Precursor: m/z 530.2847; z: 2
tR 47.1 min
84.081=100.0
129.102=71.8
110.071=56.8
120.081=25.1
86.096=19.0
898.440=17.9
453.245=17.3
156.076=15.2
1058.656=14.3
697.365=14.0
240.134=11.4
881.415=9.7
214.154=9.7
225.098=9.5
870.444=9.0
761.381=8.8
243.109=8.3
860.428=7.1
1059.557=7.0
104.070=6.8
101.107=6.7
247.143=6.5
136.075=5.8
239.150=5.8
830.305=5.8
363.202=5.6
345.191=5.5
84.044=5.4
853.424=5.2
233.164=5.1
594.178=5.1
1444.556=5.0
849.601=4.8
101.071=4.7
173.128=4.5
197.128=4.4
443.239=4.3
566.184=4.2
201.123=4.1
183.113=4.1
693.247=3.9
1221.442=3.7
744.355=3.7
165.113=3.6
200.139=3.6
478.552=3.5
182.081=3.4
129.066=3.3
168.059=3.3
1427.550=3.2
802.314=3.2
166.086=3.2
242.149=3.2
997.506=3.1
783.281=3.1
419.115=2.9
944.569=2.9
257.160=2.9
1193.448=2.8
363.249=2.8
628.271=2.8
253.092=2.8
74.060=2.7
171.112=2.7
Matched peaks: y1 at 156.076; y2 at 243.109; y4 at 453.245; y6 at 697.365; y7 at 860.428; b2 at 200.139; b3 at 363.202; y2-H2O at 225.098; b2-NH3 at 183.113; b3-H2O at 345.191; a1 at 101.107; precursor at 1059.557; imm. K-NH3 at 84.081; imm. L/I at 86.096; imm. H at 110.071; imm. F at 120.081; imm. Y at 136.075
Peptide call: KAYPFPLSH
Posterior probability: 99%
Theoretical neutral mass: 1058.5549 Da
Error: -0.1 ppm
Share of listed intensity explained: 50%
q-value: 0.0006
Protein match: Zinc finger protein 302 (ZNF302, Q9NR11)
Position in protein: 71-79
Protein's organism: Homo sapiens
Precursor neutral mass: 1058.555 Da

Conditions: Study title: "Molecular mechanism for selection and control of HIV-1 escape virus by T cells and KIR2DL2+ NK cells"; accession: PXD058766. The study's record names Homo sapiens and Human immunodeficiency virus 1. Recorded for this sample: strain: CD4.221-C*12:02; material: B lymphoblastoid cells; treatment: HIV-1 NL4-3 infection; genotype: virus wild type; time: 3 days post infection; extract: HLA class I peptides (W6/32 immunoprecipitation); fraction: odd fraction pool. There was no protease digestion in this experiment. Recorded on Q Exactive HF.